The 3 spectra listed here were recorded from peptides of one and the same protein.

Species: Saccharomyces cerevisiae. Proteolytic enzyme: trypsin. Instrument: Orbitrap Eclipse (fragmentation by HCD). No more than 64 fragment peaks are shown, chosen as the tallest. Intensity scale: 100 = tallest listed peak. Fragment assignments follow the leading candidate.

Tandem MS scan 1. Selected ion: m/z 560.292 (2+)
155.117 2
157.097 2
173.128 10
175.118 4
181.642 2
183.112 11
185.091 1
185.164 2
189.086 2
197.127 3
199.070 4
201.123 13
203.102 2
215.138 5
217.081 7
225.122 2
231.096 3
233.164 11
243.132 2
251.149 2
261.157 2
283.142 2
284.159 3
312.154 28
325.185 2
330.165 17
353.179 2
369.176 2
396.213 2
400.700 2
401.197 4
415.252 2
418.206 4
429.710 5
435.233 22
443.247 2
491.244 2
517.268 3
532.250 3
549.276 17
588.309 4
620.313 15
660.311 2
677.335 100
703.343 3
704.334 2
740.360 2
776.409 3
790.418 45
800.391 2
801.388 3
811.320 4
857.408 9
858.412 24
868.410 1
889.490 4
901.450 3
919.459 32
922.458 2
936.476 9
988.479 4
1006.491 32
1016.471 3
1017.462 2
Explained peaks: 173.128 = a(2), 175.118 = y(1), 183.112 = b(2)-18, 189.086 = int. SE-28, 199.070 = int. SE-18, 201.123 = b(2), 215.138 = int. EL-28, 217.081 = int. SE, 225.122 = int. EL-18, 243.132 = int. EL, 312.154 = b(3)-18, 330.165 = b(3), 415.252 = a(4), 418.206 = y(3)-17, 435.233 = y(3), 443.247 = b(4), 532.250 = y(4)-17, 549.276 = y(4), 620.313 = y(5), 660.311 = y(6)-17, 677.335 = y(6), 790.418 = y(7), 901.450 = y(8)-18, 919.459 = y(8), 988.479 = y(9)-18, 1006.491 = y(9)
Sequence: LSELGANPYR
Match confidence: 0.99

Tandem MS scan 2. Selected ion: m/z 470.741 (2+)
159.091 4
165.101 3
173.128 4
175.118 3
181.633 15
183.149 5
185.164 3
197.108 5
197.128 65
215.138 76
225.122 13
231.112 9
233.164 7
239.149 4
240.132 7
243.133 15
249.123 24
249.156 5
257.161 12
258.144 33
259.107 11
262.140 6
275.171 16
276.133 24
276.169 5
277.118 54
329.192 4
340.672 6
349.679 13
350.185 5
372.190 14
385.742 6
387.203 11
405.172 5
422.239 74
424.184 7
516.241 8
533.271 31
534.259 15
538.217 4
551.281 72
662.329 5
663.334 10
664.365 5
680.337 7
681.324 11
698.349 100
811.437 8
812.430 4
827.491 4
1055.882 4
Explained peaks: 215.138 = a(2), 225.122 = b(2)-18, 243.133 = b(2), 249.123 = int. FE-28, 257.161 = y(2)-18, 258.144 = y(2)-17, 259.107 = int. FE-18, 275.171 = y(2), 276.133 = int. FQ, 277.118 = int. FE, 340.672 = y(5)-18^2+, 349.679 = y(5)^2+, 372.190 = b(3)-18, 422.239 = y(3), 424.184 = int. FEF, 533.271 = y(4)-18, 534.259 = y(4)-17, 551.281 = y(4), 680.337 = y(5)-18, 681.324 = y(5)-17, 698.349 = y(5), 811.437 = y(6)
Sequence: ELFEFQK
Match confidence: 0.99

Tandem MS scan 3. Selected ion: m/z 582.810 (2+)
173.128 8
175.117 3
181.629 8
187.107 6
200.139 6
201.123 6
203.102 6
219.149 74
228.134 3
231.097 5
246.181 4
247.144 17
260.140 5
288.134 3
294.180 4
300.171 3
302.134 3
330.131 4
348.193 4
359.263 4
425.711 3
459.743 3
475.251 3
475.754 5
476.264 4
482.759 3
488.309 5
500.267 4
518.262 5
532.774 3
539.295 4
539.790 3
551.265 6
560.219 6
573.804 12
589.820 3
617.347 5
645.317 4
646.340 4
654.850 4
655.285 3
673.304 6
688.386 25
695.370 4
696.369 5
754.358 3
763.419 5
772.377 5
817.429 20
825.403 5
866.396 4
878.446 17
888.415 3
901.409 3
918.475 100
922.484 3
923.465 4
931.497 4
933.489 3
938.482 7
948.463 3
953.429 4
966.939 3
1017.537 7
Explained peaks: 173.128 = int. VT-28, 201.123 = int. VT, 203.102 = int. TE-28, 219.149 = a(2), 231.097 = int. TE, 246.181 = y(2), 247.144 = b(2), 300.171 = y(5)-18^2+, 302.134 = int. TEA, 330.131 = int. EAE, 348.193 = b(3), 359.263 = y(3), 459.743 = y(8)^2+, 488.309 = y(4), 500.267 = y(9)-18^2+, 573.804 = precursor-18^2+, 617.347 = y(5), 688.386 = y(6), 817.429 = y(7), 918.475 = y(8), 1017.537 = y(9)
Sequence: FVTEAEEIVK
Match confidence: 0.99

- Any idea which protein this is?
  Uncharacterized protein YML020W (YML020W, Q03722).

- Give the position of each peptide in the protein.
  FVTEAEEIVK (322-331), ELFEFQK (459-465), LSELGANPYR (603-612).

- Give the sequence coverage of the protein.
  A total of 27 of 664 residues (4%).